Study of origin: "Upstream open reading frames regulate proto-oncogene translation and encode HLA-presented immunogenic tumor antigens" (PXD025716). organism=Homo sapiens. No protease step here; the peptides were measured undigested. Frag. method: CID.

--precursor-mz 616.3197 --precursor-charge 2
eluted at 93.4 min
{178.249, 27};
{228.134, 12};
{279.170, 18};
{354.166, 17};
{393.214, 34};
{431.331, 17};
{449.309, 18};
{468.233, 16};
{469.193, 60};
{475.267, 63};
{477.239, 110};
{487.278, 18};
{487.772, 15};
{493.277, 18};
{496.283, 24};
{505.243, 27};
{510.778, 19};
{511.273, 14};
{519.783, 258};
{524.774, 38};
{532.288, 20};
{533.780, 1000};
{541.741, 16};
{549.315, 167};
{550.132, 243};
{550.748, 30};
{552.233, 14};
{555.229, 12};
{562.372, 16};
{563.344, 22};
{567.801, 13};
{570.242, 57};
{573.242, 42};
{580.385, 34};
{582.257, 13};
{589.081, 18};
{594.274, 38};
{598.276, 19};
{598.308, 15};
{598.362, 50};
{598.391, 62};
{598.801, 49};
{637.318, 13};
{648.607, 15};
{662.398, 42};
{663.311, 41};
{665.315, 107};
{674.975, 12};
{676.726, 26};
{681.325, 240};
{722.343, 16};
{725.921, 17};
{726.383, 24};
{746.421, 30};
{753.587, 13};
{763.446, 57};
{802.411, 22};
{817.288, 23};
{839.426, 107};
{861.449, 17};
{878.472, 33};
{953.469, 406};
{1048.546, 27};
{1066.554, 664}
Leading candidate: [-17.0265]-QELDTLRNLF
Reliability: confident, 99%
Modified residues: cyclisation to pyroglutamate on the N-terminus
Molecular formula: C55H86N14O18
Monoisotopic mass: 1230.6245 Da
Bond coverage: 8 of 9
From protein: CCAAT/enhancer-binding protein epsilon (CEBPE, Q15744)
Protein positions: 255-264
Organism: Homo sapiens
Order not shown by the fragments: Q1-E2
Fragment assignments: y2 (279.170); y3 (393.214); y4 (549.315); y5 (662.398); y6 (763.446); y7 (878.472); y8++ (496.283); b3 (354.166); b4 (469.193); b5 (570.242); b7 (839.426); b8 (953.469); b8++ (477.239); b9 (1066.554); b9++ (533.780); y4-NH3 (532.288); y6-NH3 (746.421); y7-NH3 (861.449); y8-H2O++ (487.278); y8-NH3++ (487.772); b5-H2O (552.233); b6-H2O (665.315); b8-H2O++ (468.233); b9-H2O (1048.546); b9-H2O++ (524.774); internal-NL (228.134)